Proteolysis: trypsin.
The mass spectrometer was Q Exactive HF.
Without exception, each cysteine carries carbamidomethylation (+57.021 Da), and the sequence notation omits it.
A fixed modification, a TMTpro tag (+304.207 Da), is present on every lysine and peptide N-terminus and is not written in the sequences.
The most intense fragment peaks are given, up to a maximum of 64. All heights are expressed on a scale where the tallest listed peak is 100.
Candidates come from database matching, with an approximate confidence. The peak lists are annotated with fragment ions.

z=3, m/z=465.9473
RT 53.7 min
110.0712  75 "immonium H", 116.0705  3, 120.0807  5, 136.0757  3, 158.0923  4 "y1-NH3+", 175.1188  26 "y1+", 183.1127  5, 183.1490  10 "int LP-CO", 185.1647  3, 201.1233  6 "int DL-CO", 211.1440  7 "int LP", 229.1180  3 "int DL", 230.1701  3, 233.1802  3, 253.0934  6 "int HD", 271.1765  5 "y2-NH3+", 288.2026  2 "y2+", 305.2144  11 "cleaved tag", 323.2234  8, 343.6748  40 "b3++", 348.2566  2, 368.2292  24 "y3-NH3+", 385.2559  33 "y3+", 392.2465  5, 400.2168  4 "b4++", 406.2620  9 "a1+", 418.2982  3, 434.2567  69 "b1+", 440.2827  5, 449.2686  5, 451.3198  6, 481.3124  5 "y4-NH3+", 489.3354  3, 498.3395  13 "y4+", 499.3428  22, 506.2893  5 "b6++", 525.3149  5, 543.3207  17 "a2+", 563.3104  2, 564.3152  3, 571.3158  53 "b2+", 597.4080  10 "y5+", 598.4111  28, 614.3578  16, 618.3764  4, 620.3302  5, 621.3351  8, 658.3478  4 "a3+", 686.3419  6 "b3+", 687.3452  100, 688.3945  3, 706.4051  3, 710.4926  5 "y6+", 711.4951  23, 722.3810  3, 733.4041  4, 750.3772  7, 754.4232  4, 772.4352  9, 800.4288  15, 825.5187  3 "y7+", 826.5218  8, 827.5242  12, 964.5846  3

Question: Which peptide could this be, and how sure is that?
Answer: EHDLVLPIR, 99%

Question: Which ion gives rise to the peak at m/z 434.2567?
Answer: m/z: 434.2567 | Ion: b1+ | Description: the first residue (E), charge 1+